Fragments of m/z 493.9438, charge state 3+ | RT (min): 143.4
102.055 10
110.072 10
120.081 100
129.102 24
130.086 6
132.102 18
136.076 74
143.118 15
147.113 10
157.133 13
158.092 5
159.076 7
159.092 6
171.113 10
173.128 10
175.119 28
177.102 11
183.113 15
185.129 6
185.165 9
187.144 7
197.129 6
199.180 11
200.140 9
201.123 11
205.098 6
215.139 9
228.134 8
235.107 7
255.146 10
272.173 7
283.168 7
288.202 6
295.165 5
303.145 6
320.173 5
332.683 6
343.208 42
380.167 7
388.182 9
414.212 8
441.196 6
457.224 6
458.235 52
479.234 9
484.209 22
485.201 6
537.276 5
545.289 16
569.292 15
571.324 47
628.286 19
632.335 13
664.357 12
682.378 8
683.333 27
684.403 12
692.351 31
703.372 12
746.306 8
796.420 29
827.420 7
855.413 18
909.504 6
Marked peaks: y1-NH3 at 158.092, y1 at 175.119, a2 at 200.140, b2 at 228.134, y2-NH3 at 255.146, y2 at 272.173, y3 at 343.208, int(PDDI) at 441.196, y4 at 458.235, y5 at 571.324, b6 at 683.333, y6 at 684.403, b7 at 796.420, b8 at 909.504
Assignment: [Carbamidomethyl]-GIKPDDILLDAPR
ID confidence: less likely, 35%
Runners-up: GIK[Carbamidomethyl]PDDILLDAPR [less likely, 15%]; GIKPDD[Carbamidomethyl]ILLDAPR [less likely, 10%]; GIKPD[Carbamidomethyl]DILLDAPR [less likely, 10%]

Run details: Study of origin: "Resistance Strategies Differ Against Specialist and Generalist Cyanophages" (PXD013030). Recorded for this sample: organism: Synechococcus; treatment: cyanophage infection. Cleavage enzyme: trypsin. Spectra were recorded on Q Exactive using HCD fragmentation.